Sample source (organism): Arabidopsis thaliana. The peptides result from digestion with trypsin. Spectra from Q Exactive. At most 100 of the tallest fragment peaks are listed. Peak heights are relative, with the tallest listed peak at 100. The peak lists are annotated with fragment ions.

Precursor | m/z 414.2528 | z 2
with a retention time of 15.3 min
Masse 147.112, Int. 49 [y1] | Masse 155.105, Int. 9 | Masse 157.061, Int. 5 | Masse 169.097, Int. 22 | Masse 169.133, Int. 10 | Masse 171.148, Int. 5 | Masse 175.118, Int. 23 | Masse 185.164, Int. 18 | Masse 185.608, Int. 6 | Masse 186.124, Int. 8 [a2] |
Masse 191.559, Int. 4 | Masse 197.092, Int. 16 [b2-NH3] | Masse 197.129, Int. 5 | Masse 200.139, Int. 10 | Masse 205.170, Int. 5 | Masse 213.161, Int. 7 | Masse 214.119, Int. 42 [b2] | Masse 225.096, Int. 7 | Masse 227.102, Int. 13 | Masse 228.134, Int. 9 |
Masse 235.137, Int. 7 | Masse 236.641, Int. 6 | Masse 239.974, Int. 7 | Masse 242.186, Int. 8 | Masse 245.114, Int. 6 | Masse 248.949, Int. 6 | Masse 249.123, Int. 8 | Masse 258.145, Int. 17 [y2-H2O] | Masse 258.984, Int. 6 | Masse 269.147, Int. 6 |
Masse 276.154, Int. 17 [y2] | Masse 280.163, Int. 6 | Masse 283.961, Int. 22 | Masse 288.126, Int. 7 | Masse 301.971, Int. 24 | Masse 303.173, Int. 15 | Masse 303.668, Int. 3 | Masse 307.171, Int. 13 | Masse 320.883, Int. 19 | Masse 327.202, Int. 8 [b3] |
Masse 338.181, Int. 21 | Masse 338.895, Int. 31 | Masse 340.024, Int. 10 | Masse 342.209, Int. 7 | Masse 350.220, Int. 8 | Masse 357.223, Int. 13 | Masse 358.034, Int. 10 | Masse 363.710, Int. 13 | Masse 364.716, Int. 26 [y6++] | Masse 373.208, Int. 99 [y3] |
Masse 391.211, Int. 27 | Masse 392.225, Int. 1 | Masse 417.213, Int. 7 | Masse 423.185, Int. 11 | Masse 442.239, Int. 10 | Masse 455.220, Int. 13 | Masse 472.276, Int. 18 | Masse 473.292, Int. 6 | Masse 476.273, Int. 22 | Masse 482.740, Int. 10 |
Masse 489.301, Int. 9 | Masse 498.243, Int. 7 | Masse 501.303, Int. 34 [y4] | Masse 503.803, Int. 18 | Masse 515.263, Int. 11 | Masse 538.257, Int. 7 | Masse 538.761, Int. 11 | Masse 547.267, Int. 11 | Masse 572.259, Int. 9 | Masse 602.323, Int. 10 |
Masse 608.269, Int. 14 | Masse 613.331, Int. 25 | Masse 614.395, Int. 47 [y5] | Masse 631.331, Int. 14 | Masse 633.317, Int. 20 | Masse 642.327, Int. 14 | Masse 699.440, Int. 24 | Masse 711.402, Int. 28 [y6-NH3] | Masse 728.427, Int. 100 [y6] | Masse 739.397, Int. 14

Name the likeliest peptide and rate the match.
VNLKPEK
How sure: 0.99
Also possible: none close

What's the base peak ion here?
m/z 728.427: y6, the last 6 residues (NLKPEK), charge 1+.

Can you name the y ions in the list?
y1, y2, y3, y4, y5 and y6.